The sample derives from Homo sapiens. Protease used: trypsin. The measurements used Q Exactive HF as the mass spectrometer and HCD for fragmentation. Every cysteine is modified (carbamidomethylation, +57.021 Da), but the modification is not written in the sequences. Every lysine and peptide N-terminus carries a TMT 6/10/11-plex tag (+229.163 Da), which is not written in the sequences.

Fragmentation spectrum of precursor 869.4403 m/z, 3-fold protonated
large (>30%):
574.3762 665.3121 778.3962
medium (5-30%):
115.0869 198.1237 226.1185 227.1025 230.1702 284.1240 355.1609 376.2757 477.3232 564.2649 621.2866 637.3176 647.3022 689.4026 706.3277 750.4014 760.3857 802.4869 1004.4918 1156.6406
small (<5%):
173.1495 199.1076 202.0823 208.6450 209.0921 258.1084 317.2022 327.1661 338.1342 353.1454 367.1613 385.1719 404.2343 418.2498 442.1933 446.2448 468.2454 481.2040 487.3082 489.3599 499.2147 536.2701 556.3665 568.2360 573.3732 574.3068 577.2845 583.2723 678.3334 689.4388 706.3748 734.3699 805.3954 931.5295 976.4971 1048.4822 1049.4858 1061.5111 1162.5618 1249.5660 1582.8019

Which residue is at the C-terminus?
K (lysine).

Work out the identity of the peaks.
ion	m/z
y3	574.3762
b5	778.3962
b4	665.3121
y1	376.2757
intact tag	230.1702
internal PQ	226.1185
internal PQE	355.1609
a5	750.4014
y4	689.4026
a4	637.3176
b3	564.2649
y2	477.3232
b4-H2O	647.3022
b7	1004.4918
internal PE	227.1025
b5-H2O	760.3857
y5	802.4869
internal PQ-CO	198.1237
y8	1156.6406
internal PEG	284.1240
y6	931.5295
b1	317.2022
internal QE	258.1084
internal PT	199.1076
a3	536.2701
internal PQEID	583.2723
y3-H2O	556.3665
internal PEGTN	499.2147
b8	1061.5111
b2	404.2343
internal PEGT	385.1719
internal PQEI	468.2454
internal NS	202.0823
internal PE-H2O	209.0921
a7	976.4971
b9	1162.5618
internal SPQE	442.1933

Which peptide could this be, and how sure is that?
SSCTLPEGTNSSPQEIDPTK (prob. 0.99)
Likely also present: SEMEVQDAELK [z=2] - b2 446.2448, y2 489.3599, b3 577.2845, y4 689.4388, b4 706.3277, b5 805.3954, b7 1048.4822